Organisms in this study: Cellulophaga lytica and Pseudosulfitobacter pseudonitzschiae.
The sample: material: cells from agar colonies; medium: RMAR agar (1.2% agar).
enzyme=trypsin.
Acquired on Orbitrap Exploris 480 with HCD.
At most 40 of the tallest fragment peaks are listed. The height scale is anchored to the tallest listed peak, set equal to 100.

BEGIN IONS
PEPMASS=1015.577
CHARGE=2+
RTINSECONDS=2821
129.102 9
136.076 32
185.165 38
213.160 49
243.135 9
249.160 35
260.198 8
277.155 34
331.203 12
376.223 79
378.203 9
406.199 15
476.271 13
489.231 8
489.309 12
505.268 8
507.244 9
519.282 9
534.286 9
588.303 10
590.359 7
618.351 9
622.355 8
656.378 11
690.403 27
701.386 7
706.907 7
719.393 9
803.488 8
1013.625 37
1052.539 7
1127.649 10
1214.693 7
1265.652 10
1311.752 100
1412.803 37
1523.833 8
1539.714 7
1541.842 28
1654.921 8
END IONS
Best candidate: VIYIETPSNPLLTITDLK [99%]
Calculated monoisotopic mass: 2029.1347 Da
Bonds covered: 11 of 17
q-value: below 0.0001
From protein: Cys/Met metabolism pyridoxal-phosphate-dependent protein (Celly_3145, F0RE07)
Order not fixed by the main ion series: V1-I2, S8-N9, P10-L11, T13-I14, T15-D16, L17-K18
Identified fragments: y1-H2O 129.102; Imm-Y 136.076; a2 185.165; b2 213.160; internal IE 243.135; internal IY-CO 249.160; y2 260.198; internal IY 277.155; b3 376.223; internal YIE 406.199; y4 476.271; b4 489.309; internal YIET 507.244; internal IYIE 519.282; a5 590.359; b5 618.351; internal PSNPLL 622.355; y12++ 656.378; y6 690.403; b6-H2O 701.386; y13++ 706.907; b6 719.393; y7 803.488; y9 1013.625; y11 1214.693; y12 1311.752; y13 1412.803; y14-H2O 1523.833; y14 1541.842; y15 1654.921